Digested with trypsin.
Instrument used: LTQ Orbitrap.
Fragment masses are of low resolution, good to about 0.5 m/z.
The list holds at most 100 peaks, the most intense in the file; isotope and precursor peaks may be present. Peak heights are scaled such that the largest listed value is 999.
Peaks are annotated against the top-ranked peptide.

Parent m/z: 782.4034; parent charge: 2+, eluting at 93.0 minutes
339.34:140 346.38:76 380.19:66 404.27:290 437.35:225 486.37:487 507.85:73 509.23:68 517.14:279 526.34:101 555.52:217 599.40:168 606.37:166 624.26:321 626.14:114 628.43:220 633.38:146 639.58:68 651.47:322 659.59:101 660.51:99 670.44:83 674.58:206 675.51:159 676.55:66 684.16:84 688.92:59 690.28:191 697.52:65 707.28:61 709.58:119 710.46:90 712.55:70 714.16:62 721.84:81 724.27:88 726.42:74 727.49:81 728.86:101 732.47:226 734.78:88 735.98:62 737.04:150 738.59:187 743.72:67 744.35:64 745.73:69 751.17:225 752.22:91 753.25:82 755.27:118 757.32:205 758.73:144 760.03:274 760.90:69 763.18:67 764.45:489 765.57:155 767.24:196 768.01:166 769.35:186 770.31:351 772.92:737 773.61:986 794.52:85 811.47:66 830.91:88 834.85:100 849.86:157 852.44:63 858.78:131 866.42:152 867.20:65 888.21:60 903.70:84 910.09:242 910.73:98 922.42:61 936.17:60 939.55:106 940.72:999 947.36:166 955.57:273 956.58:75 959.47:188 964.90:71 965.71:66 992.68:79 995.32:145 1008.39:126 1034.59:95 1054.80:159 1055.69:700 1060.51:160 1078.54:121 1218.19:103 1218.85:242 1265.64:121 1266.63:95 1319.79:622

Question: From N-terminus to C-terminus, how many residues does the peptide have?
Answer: Number of residues: 13.

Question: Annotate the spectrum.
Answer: 339.34 y3, 486.37 y4, 599.40 y5, 712.55 y6, 940.72 y8, 1055.69 y9, 1218.85 y10, 1319.79 y11, 346.38 b3, 509.23 b4, 624.26 b5, 852.44 b7, 1078.54 b9, 651.47 y11-H2O(2+), 606.37 b5-H2O, 773.61 precursor-H2O(2+)

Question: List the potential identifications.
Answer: MLTYDPMLLFTGR[Label:13C(6)]
Reliability: almost certain, 99%
Also possible: none found